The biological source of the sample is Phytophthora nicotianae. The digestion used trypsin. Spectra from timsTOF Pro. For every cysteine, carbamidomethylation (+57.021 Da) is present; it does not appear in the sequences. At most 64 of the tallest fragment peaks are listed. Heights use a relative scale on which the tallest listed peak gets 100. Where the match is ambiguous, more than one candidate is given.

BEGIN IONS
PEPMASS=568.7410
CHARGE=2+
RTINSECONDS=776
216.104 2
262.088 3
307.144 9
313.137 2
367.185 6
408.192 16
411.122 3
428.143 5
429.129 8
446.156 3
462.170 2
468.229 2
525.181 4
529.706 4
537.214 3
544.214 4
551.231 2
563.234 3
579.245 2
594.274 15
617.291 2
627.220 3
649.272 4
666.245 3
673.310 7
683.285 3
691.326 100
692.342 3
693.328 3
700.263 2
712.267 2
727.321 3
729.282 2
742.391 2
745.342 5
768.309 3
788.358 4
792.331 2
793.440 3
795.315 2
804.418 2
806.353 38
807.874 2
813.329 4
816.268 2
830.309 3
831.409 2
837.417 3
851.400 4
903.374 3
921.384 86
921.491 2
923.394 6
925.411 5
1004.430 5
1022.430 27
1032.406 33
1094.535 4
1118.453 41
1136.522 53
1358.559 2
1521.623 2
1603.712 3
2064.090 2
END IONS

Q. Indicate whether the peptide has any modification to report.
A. No, none.

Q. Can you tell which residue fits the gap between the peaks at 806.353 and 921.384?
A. For a gap of 115.031, the match is aspartate (D), with residue mass 115.027.

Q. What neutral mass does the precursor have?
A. M = (m/z − 1.00728) × 2 = 1135.467 Da.

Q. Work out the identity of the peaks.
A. 307.144 (y2 +CK) | 408.192 (y3 +T) | 594.274 (y4 +W) | 691.326 (y5 +P) | 806.353 (y6 +D) | 921.384 (y7 +D) | 1022.430 (y8 +T) | 446.156 (b4) | 729.282 (b6 +PW) | 673.310 (y5-H2O) | 903.374 (y7-H2O) | 1004.430 (y8-H2O) | 428.143 (b4-H2O) | 429.129 (b4-NH3) | 712.267 (b6-NH3) | 262.088 (internal TC)

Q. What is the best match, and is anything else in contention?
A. NTDDPWTCK (confidence 0.99)